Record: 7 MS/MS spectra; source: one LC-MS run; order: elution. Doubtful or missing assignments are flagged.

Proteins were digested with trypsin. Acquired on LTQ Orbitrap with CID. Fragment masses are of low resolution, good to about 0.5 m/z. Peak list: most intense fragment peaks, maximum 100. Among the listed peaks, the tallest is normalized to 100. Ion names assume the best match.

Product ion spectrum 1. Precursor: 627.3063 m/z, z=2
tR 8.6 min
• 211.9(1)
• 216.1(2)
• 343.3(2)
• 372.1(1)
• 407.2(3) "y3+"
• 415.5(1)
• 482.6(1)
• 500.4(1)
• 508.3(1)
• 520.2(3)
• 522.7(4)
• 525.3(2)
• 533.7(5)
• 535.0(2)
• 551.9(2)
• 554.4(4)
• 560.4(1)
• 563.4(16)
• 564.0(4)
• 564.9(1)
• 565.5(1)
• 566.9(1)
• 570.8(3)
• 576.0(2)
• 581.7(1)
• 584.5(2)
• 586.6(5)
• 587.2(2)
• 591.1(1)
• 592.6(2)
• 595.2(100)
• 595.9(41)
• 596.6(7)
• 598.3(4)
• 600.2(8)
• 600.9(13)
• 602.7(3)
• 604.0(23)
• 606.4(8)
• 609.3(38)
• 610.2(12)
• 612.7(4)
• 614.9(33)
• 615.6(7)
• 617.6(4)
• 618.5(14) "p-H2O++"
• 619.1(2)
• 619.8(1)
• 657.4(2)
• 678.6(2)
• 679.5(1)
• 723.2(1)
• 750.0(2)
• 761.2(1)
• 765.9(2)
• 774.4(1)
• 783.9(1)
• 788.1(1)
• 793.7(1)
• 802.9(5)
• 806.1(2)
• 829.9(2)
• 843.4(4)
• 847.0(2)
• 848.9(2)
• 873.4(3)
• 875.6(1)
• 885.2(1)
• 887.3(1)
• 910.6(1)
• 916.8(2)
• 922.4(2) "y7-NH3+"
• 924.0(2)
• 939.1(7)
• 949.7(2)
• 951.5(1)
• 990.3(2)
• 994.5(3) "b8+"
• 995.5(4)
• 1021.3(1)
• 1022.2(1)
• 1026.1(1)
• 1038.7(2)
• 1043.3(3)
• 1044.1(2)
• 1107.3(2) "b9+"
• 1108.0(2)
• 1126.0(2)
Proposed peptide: SQVNM[+15.9949]RDM[+15.9949]LK (prob. 90%)
Neutral mass: 1252.598 Da | Order not shown by the fragments: S1-D7

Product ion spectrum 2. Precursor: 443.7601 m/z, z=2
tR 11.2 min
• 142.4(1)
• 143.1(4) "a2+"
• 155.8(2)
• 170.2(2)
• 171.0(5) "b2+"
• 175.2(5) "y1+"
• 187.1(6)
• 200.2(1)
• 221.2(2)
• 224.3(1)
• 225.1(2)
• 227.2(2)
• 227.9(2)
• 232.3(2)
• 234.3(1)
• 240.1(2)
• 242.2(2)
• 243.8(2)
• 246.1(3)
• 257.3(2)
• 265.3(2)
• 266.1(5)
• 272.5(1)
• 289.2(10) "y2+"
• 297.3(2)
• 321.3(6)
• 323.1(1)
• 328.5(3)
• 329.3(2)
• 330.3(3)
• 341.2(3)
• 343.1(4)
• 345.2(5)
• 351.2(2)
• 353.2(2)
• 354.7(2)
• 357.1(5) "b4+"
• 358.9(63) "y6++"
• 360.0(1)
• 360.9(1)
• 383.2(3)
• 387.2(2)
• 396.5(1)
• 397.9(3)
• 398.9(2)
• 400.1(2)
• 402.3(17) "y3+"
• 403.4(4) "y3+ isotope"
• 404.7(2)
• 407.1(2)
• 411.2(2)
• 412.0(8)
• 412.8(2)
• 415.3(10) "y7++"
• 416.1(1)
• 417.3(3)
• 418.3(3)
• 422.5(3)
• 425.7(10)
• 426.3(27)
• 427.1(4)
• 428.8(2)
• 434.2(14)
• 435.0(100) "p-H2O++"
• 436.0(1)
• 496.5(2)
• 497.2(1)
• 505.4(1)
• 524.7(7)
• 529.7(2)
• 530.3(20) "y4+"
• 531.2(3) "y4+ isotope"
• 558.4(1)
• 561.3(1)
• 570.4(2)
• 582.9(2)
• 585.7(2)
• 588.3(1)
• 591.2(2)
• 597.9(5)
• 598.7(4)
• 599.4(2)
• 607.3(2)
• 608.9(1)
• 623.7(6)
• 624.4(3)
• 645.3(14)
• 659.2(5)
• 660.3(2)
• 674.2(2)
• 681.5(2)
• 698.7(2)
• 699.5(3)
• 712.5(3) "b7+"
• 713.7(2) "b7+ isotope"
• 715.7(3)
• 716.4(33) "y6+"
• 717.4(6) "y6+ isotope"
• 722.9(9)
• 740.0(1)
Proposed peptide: GLGEKINR (prob. 99%)
Neutral mass: 885.506 Da | Order not shown by the fragments: G3-E4

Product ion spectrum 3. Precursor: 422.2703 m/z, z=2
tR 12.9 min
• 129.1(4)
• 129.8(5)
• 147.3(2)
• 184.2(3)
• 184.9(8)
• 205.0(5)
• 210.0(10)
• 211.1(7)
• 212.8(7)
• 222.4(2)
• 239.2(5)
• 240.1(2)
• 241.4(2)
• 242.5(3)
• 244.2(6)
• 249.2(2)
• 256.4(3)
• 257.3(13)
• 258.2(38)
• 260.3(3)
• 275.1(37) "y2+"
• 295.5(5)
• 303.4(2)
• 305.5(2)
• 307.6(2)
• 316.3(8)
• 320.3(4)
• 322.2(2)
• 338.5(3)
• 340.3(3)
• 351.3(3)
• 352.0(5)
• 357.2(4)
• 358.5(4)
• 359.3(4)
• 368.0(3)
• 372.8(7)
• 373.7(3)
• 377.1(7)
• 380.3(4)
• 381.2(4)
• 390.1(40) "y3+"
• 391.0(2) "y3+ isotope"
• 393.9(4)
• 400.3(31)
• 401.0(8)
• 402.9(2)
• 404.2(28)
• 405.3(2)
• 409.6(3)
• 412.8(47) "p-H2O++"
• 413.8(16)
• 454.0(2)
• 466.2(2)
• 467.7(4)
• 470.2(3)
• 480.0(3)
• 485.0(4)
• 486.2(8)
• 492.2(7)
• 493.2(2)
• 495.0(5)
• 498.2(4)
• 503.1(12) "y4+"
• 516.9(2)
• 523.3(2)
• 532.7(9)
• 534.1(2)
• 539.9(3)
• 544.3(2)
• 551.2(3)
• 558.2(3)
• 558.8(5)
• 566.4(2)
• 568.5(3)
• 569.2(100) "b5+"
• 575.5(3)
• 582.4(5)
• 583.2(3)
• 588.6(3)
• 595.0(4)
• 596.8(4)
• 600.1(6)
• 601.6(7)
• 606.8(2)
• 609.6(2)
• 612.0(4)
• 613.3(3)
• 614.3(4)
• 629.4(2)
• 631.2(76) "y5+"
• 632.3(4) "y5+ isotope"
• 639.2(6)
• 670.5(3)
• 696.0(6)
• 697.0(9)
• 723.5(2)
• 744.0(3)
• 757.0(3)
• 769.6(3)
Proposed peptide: VIKLDQK (prob. 90%)
Neutral mass: 842.526 Da | Order not shown by the fragments: V1-I2, Q6-K7

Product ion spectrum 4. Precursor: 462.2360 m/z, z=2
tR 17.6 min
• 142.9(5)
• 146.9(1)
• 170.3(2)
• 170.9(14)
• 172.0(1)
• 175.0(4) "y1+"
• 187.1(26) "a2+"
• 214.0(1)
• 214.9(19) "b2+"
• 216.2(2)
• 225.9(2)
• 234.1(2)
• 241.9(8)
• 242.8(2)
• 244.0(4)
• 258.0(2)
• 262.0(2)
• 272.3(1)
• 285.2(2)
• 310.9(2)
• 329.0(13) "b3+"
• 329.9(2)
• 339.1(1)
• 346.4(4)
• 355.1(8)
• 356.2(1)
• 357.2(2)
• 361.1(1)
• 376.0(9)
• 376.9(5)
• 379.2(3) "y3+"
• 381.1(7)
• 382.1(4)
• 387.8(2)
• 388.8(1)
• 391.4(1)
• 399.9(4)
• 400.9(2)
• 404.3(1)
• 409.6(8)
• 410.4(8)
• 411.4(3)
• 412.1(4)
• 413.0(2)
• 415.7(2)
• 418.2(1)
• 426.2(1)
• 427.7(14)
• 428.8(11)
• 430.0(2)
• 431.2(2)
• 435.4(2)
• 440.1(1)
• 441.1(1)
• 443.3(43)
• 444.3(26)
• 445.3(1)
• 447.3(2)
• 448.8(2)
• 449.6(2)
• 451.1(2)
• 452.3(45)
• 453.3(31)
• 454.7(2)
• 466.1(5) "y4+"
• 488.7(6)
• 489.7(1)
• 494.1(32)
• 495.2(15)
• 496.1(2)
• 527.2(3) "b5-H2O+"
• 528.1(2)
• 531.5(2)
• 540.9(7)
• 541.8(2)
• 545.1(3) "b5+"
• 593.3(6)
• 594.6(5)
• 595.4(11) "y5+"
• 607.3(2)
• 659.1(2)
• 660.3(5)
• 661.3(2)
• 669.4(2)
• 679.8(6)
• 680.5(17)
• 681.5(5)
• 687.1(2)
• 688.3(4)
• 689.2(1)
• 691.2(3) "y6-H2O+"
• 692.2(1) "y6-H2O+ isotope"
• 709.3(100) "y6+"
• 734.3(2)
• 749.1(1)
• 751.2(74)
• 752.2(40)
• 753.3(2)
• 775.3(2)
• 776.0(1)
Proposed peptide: TLNESGFR (prob. 80%); alternatively none of these (prob. 20%)
Neutral mass: 922.457 Da

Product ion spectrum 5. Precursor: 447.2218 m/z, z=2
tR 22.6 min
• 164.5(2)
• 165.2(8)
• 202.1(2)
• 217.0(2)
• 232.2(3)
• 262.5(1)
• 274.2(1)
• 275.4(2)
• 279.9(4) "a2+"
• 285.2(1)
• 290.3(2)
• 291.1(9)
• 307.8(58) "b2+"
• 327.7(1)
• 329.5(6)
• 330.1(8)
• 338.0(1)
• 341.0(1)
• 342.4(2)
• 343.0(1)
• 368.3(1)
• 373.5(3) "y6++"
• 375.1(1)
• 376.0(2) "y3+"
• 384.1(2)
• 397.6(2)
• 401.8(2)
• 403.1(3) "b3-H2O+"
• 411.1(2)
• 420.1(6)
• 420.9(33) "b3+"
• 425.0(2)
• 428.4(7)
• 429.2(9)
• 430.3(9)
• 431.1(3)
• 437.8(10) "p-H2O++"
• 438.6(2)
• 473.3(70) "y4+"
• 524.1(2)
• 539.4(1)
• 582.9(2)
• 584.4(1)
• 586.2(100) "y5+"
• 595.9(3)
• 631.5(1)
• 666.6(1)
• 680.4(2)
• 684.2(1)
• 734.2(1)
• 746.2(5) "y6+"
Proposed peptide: FC[+57.0215]LPNSR (prob. 85%); alternatively none of these (prob. 15%)
Neutral mass: 892.429 Da | Order not shown by the fragments: N5-R7

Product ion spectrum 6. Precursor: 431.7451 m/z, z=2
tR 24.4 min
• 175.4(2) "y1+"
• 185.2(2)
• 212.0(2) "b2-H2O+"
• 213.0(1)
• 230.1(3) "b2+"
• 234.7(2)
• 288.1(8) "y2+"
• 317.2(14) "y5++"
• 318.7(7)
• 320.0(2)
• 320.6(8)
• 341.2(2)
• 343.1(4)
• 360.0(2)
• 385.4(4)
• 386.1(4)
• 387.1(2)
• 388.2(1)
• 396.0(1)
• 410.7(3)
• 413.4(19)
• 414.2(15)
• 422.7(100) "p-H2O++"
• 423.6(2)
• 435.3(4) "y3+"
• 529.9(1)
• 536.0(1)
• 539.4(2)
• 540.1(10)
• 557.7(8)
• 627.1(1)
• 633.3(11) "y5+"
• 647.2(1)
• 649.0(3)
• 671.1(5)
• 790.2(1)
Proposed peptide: QTPTFLR (prob. 85%); alternatively none of these (prob. 15%)
Neutral mass: 861.476 Da | Order not shown by the fragments: Q1-T2, P3-T4

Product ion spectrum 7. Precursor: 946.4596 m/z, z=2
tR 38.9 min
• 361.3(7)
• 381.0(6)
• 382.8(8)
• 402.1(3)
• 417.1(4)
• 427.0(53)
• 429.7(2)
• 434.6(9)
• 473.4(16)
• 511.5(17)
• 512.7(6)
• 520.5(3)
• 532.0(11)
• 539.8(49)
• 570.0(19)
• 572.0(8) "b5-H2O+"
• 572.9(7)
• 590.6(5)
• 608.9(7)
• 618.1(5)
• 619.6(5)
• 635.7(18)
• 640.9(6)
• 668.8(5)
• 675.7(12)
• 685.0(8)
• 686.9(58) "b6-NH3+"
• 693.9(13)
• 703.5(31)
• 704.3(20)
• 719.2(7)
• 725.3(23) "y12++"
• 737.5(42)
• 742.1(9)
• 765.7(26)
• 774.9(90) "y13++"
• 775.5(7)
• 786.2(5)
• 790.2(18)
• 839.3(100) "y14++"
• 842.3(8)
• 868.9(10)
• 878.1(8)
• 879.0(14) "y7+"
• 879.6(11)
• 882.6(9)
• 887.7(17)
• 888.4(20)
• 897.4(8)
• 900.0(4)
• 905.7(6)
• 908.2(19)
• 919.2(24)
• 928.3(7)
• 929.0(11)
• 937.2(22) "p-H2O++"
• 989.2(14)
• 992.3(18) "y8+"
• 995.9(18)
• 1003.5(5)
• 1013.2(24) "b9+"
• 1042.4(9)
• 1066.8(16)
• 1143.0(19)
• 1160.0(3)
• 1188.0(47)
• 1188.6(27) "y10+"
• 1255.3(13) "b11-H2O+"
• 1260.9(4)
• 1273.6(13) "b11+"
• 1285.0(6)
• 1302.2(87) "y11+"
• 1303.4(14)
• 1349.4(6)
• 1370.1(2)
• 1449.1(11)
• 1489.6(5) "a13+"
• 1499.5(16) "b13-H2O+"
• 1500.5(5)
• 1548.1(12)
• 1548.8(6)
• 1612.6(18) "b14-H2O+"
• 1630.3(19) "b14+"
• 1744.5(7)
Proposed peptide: DVEVM[+15.9949]NPVIM[+15.9949]LDEIDK (prob. 85%); alternatively none of these (prob. 15%)
Neutral mass: 1890.905 Da | Order not shown by the fragments: D1-V2, P7-V8, M10-L11, D12-I14, D15-K16